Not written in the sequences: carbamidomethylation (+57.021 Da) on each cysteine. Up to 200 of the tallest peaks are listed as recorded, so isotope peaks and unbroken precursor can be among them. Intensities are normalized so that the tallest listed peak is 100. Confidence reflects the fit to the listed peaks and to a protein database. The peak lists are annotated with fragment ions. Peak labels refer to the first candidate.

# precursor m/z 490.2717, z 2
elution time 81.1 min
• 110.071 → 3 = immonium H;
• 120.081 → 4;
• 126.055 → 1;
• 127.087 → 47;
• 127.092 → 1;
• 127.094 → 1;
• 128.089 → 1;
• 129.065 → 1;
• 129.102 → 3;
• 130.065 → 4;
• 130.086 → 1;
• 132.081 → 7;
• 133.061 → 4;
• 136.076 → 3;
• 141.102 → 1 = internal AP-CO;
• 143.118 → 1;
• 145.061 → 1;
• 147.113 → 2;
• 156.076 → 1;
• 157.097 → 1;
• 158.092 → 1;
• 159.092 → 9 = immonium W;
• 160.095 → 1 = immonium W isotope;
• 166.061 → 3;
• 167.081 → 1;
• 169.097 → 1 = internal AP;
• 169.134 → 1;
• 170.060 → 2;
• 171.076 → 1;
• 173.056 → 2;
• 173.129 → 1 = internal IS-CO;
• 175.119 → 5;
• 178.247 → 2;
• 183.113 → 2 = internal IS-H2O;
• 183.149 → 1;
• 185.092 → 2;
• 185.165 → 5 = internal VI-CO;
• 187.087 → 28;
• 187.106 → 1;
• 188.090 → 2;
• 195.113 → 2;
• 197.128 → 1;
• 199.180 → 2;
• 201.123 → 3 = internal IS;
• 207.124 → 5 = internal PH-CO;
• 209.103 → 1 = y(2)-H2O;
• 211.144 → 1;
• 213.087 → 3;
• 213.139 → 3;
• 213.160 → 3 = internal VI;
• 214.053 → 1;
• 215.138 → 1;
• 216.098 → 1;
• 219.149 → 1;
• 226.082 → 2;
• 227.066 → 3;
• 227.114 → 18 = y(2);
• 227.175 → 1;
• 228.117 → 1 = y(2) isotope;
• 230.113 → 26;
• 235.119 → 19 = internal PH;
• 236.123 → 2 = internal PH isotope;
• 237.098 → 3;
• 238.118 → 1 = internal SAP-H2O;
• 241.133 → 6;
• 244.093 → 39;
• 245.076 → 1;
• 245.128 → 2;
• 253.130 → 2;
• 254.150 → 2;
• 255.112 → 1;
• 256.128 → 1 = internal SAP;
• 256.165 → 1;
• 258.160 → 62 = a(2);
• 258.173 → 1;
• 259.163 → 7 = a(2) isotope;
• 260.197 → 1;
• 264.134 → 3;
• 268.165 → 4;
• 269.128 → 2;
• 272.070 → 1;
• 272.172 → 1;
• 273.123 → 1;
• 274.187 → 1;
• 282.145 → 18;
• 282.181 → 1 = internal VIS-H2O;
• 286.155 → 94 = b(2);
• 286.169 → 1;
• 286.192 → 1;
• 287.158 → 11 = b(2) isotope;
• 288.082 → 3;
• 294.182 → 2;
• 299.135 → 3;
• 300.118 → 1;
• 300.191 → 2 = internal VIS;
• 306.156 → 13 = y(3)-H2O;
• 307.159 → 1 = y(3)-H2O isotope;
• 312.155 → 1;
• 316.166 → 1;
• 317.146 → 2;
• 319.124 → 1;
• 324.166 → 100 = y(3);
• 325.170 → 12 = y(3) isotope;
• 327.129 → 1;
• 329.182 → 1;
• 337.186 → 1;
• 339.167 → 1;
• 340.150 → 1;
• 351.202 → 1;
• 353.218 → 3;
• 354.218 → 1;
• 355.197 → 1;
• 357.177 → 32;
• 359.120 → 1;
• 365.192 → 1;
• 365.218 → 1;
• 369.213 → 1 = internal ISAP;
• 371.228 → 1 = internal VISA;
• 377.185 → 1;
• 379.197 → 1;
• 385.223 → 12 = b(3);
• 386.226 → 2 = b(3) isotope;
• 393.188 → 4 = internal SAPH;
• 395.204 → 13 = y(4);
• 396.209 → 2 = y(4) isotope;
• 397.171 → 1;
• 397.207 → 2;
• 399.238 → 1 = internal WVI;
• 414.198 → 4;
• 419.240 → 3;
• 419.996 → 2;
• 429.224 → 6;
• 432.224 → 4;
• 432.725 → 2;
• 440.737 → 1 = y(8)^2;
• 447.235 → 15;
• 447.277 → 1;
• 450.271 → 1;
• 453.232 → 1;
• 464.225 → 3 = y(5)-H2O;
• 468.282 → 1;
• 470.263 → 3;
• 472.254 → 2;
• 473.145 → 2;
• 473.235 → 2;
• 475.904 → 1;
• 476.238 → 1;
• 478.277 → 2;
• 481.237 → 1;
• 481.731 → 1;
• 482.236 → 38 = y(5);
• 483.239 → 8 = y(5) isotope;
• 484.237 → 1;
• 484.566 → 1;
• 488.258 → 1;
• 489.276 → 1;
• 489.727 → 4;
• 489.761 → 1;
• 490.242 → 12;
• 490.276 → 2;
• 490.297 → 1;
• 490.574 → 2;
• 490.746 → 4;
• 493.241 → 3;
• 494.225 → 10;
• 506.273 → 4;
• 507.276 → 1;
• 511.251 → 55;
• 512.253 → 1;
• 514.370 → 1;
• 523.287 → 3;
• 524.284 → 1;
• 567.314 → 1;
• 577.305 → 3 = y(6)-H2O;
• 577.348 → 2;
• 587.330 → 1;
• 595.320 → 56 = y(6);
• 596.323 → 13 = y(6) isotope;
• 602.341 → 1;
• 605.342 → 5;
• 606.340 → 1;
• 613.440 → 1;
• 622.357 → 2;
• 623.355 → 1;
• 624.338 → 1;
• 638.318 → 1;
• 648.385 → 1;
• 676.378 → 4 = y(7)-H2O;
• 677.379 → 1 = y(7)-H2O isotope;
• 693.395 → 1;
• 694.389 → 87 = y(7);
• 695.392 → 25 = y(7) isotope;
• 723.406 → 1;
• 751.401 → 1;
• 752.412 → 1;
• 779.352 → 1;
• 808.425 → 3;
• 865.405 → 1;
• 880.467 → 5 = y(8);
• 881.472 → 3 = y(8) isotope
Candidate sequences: {"VWVISAPHA": "almost certain, 99%"}
Modified residues: none
Theoretical neutral mass: 978.5287 Da
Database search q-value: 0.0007
Source protein: Coiled-coil domain-containing protein 80 (CCDC80, Q76M96)
Organism: Homo sapiens
Neutral mass: 978.529 Da
Order taken from the database: H8-A9

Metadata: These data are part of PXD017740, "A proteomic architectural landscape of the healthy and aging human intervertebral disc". Organism of origin: Homo sapiens. The digesting enzyme was trypsin. Instrument: Orbitrap Fusion Lumos; fragmentation: HCD.